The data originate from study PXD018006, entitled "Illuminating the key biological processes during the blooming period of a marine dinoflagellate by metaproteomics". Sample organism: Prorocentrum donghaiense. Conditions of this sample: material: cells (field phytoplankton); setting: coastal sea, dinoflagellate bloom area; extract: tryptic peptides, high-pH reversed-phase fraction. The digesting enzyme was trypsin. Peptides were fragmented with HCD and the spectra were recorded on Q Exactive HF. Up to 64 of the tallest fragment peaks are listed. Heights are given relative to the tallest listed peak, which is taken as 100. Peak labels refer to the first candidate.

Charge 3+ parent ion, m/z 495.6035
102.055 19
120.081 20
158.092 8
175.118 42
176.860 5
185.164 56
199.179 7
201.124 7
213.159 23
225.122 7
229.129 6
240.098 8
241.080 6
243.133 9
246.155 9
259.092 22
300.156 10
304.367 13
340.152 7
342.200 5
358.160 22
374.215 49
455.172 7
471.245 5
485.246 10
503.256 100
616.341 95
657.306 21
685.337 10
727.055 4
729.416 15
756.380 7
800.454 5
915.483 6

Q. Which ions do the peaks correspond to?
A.
- 175.118: y1 +R
- 246.155: y2 +A
- 374.215: y3 +Q
- 503.256: y4 +E
- 616.341: y5 +I
- 729.416: y6 +L
- 800.454: y7 +A
- 915.483: y8 +D
- 213.159: b2 +LV
- 342.200: b3 +E
- 471.245: b4 +E
- 685.337: b6 +VD
- 756.380: b7 +A
- 158.092: y1-NH3
- 229.129: y2-NH3
- 485.246: y4-H2O
- 300.156: y5-NH3++
- 185.164: a2
- 225.122: internal IE-H2O
- 241.080: internal EE-H2O
- 243.133: internal IE
- 259.092: internal EE
- 358.160: internal VEE
- 102.055: Imm-E

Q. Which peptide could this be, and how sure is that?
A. LVEEVDALIEQAR
Match confidence: 99%

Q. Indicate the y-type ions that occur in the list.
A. y1, y2, y3, y4, y5, y6, y7 and y8.

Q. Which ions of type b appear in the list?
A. b2, b3, b4, b6 and b7.